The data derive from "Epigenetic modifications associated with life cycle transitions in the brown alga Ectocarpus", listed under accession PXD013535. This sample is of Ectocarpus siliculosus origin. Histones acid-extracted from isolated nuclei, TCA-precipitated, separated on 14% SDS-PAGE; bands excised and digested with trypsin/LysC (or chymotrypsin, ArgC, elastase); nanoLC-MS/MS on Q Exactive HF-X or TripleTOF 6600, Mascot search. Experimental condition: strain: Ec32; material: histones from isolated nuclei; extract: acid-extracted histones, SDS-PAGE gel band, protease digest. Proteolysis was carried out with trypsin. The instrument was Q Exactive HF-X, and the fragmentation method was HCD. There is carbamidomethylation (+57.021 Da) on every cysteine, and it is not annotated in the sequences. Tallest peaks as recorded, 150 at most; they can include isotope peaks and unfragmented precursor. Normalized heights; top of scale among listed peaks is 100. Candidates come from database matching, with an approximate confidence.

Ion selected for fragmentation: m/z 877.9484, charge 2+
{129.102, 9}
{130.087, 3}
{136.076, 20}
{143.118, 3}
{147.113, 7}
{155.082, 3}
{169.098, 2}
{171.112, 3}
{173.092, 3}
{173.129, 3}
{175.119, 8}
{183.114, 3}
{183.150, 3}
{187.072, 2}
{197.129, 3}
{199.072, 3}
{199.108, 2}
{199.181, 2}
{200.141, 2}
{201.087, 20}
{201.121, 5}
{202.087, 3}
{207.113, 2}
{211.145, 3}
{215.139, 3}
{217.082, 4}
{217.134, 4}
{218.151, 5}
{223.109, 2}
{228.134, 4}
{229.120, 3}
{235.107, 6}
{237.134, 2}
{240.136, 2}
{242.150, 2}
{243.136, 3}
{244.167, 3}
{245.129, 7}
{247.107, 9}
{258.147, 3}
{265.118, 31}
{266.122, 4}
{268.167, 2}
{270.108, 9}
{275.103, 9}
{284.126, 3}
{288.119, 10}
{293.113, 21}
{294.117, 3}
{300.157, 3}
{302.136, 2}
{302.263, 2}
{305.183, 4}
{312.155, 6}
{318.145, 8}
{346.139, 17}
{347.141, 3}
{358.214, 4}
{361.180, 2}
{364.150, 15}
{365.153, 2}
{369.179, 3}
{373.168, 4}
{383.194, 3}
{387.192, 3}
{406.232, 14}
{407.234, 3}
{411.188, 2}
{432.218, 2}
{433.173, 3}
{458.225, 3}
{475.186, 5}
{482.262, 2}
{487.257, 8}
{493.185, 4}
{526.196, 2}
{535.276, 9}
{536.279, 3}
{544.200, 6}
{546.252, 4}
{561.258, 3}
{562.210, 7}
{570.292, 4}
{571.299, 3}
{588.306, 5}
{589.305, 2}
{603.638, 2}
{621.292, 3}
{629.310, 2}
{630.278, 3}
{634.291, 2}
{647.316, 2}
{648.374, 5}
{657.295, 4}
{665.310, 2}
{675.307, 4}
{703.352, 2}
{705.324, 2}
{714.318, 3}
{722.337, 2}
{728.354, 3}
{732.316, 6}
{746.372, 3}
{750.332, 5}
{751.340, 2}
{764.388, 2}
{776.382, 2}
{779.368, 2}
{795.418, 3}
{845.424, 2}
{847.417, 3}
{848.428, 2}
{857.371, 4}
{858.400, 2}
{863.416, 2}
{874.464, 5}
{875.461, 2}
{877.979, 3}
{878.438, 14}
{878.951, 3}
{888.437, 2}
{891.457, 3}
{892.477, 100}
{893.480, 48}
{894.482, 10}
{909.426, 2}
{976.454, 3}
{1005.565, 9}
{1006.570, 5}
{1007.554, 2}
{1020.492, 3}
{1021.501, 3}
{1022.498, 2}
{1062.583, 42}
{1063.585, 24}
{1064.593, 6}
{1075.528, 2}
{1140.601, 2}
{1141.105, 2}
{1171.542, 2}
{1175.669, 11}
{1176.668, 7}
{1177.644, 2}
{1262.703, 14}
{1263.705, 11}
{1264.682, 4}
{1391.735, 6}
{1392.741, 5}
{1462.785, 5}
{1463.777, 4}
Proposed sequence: EYAESLGIPFLETSAK [very high]
Modifications: none; Formula: C80H123N17O27; Calculated monoisotopic mass: 1753.8774 Da; Mass error: +2.7 ppm; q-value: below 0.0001; Protein match: Rab1A, RAB family GTPase (Rab1A, D7G118); Residues: 138-153; Organism: Ectocarpus siliculosus; Neutral mass: 1753.882 Da
Matched peaks:
| m/z | ion |
|---|---|
| 892.477 | y8 |
| 893.480 | y8 isotope |
| 1062.583 | y10 |
| 265.118 | a2 |
| 1063.585 | y10 isotope |
| 293.113 | b2 |
| 136.076 | Y immonium |
| 201.087 | internal AE |
| 346.139 | b3-H2O |
| 364.150 | b3 |
| 406.232 | y4 |
| 1262.703 | y12 |
| 1263.705 | y12 isotope |
| 1175.669 | y11 |
| 288.119 | internal AES |
| 894.482 | y8 2nd isotope |
| 1005.565 | y9 |
| 275.103 | b2-H2O |
| 535.276 | y5 |
| 270.108 | internal AES-H2O |
| 129.102 | y1-H2O |
| 487.257 | internal PFLE |
| 1176.668 | y11 isotope |
| 562.210 | b5-H2O |
| 147.113 | y1 |
| 245.129 | internal PF |
| 235.107 | internal YA |
| 732.316 | b7-H2O |
| 1064.593 | y10 2nd isotope |
| 1391.735 | y13 |
| 1006.570 | y9 isotope |
| 218.151 | y2 |
| 750.332 | b7 |
| 874.464 | y8-H2O |
| 1462.785 | y14 |
| 588.306 | internal PFLET |
| 201.121 | y2-NH3 |
| 1392.741 | y13 isotope |
| 475.186 | b4-H2O |
| 1463.777 | y14 isotope |
| 266.122 | a2 isotope |
| 305.183 | y3 |
| 675.307 | b6-H2O |
| 358.214 | internal IPF |
| 217.082 | internal ES |
| 217.134 | internal PF-CO |
| 171.112 | internal LG |
| 536.279 | y5 isotope |
| 347.141 | b3-H2O isotope |
| 258.147 | internal SLG |
| 183.150 | internal IP-CO |
| 215.139 | internal LE-CO |
| 407.234 | y4 isotope |
| 130.087 | y1-NH3 |
| 173.092 | internal AE-CO |
| 243.136 | internal LE |
| 795.418 | y7 |
| 199.072 | internal ES-H2O |
| 294.117 | b2 isotope |
| 211.145 | internal IP |
| 143.118 | internal LG-CO |
| 751.340 | b7 isotope |
| 722.337 | a7 |
| 863.416 | b8 |
| 200.141 | y2-H2O |
| 240.136 | internal SLG-H2O |
| 365.153 | b3 isotope |
| 207.113 | internal YA-CO |
| 875.461 | y8-H2O isotope |
| 268.167 | internal GIP |
| 589.305 | internal PFLET isotope |